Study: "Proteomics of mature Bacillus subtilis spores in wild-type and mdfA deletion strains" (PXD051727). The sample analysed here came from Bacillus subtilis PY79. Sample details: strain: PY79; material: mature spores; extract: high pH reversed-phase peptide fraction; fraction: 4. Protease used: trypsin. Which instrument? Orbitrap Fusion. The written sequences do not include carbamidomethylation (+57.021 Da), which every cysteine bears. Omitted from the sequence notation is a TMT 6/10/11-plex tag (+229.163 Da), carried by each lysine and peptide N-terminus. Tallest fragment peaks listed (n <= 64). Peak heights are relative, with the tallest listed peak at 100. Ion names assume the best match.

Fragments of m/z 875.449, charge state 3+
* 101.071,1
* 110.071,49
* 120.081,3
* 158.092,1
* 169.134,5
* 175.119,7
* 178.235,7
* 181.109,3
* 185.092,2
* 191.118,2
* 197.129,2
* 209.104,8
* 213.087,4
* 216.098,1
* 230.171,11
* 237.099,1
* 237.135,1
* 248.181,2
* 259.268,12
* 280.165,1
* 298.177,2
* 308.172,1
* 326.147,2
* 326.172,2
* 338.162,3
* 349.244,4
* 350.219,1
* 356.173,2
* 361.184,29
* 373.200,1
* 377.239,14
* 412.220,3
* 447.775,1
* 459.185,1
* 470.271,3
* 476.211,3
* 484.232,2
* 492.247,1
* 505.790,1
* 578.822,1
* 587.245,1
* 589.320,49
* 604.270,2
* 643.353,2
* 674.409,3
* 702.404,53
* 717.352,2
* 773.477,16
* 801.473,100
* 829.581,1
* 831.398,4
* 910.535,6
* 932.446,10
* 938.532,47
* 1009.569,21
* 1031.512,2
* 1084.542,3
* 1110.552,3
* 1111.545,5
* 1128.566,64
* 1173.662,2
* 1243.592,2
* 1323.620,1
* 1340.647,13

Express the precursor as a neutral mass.
Take the m/z, subtract 1.00728, multiply what remains by 3, and you get 2623.325 Da.

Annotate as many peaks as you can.
175.12,y1
361.18,y3
476.21,y4
604.27,y5
717.35,y6
831.40,y7
932.45,y8
1031.51,y9
1128.57,y10
1243.59,y11
1340.65,y12
377.24,b1
589.32,b3
702.40,b4
801.47,b5
938.53,b6
1009.57,b7
578.82,b8++
158.09,y1-NH3
459.19,y4-NH3
587.25,y5-NH3
1110.55,y10-H2O
1111.55,y10-NH3
1323.62,y12-NH3
349.24,a1
674.41,a4
773.48,a5
910.54,a6
169.13,internal PV-CO
181.11,internal HA-CO
185.09,internal PD-CO
197.13,internal PV
209.10,internal HA
213.09,internal PD
216.10,internal TN
237.14,internal VH
280.17,internal PVT-H2O
298.18,internal PVT
308.17,internal VHA
326.17,internal PDL
350.22,internal LVH
356.17,internal HAF
412.22,internal PVTN
484.23,internal HAFQ
101.07,imm(Q)
110.07,imm(H)
120.08,imm(F)
230.17,cleaved tag

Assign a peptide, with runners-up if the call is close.
* FPDLVHAFQPDPVTNIQDGER	99%

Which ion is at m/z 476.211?
The ion y4 accounts for m/z 476.211: the last 4 residues (DGER), charge 1+.

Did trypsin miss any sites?
No, none.